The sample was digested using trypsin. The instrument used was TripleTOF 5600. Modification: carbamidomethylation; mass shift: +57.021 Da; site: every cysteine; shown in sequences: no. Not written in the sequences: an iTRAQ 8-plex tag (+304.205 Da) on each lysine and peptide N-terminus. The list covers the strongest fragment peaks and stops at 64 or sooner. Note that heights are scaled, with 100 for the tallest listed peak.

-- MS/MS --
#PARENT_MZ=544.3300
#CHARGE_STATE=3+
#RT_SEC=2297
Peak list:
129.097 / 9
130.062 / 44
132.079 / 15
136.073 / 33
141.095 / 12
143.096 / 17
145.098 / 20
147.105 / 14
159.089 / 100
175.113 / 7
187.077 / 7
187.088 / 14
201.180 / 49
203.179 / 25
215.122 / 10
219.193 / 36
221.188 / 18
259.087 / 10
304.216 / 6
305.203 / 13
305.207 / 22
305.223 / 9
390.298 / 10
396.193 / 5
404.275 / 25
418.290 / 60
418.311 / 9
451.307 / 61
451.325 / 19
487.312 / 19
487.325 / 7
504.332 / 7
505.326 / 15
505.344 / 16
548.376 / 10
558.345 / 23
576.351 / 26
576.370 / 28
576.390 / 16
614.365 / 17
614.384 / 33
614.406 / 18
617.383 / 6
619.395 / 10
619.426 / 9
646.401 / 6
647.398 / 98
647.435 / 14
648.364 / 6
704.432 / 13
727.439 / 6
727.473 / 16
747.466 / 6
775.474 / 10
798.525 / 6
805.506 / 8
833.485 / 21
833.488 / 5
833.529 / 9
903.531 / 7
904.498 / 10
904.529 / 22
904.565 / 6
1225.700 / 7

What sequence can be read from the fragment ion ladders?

Precursor at m/z 544.3300 and 3+, hence neutral mass 1629.968 Da.

The y ladder begins at 19.018 (water plus a proton) and is read from the C-terminus:
y1 451.325: +432.307 = K(+304.21)
y2 614.384: +163.059 = Y
y3 727.473: +113.089 = L/I
The gap from the last y ion to the whole peptide (MH+) is 903.50, which corresponds to a gap that this step does not resolve

Starting from a proton (1.007), the b series reads from the N-terminus:
b1 418.290: +417.283 = L/I with the terminal +304.21
b2 505.326: +87.036 = S
b3 576.370: +71.044 = A
b4 647.398: +71.028 = A
b5 833.485: +186.087 = W
b6 904.529: +71.044 = A
From the last b ion to the whole peptide (MH+ - H2O): 708.44 = a gap that this step does not resolve

The peptide in the match is LSAAWALYK, at 1629.970 Da by calculation. Note that the steps do not separate L from I.

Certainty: near certain, 99%
Peak annotations: 136.07 -> imm. Y, 159.09 -> imm. W, 390.30 -> a1, 418.29 -> b1, 451.33 -> y1, 487.31 -> b2-H2O, 505.33 -> b2, 548.38 -> a3, 558.35 -> b3-H2O, 576.37 -> b3, 614.38 -> y2, 647.40 -> b4, 727.47 -> y3, 833.49 -> b5, 904.53 -> b6